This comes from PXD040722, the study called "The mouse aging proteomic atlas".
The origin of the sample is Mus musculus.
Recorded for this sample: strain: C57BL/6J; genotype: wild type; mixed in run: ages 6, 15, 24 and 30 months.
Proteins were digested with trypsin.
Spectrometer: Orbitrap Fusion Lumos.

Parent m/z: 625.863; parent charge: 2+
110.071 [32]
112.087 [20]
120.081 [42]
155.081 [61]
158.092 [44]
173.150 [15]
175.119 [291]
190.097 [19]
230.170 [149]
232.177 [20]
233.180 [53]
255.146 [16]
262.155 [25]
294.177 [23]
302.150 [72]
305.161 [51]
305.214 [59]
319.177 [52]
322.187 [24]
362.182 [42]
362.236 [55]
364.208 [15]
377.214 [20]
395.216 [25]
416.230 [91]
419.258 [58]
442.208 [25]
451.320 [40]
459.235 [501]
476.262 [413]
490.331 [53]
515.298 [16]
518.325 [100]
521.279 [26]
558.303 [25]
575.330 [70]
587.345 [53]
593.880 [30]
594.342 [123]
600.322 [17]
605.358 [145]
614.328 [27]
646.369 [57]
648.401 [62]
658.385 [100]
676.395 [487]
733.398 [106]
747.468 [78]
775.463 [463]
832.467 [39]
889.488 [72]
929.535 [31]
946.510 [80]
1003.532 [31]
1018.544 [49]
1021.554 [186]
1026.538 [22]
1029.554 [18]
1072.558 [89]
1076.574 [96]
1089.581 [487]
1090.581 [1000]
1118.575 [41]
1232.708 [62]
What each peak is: 175.119 is y1 +R | 322.187 is y2 +F | 476.262 is y4 +PG | 575.330 is y5 +V | 646.369 is y6 +A | 733.398 is y7 +S | 832.467 is y8 +V | 889.488 is y9 +G | 362.236 is b1 +(tmtpro)-G | 419.258 is b2 +G | 518.325 is b3 +V | 605.358 is b4 +S | 676.395 is b5 +A | 775.463 is b6 +V | 929.535 is b8 +PG | 158.092 is y1-NH3 | 305.161 is y2-NH3 | 362.182 is y3-NH3 | 459.235 is y4-NH3 | 558.303 is y5-NH3 | 587.345 is b4-H2O | 658.385 is b5-H2O | 490.331 is a3 | 648.401 is a5 | 747.468 is a6 | 155.081 is internal PG | 302.150 is internal PGF | 112.087 is imm R-NH3 | 120.081 is imm F | 305.214 is whole tag
Ranking:
  (tmtpro)-GGVSAVPGFR - firm
PTMs: a TMTpro tag on the N-terminus
Formula: C50[13C]7H92N14[15N]2O15
Matched intensity: 55%
Backbone bonds with an ion: 8 of 9
Taxon: Mus musculus
Stretches of unproven order: P7-G8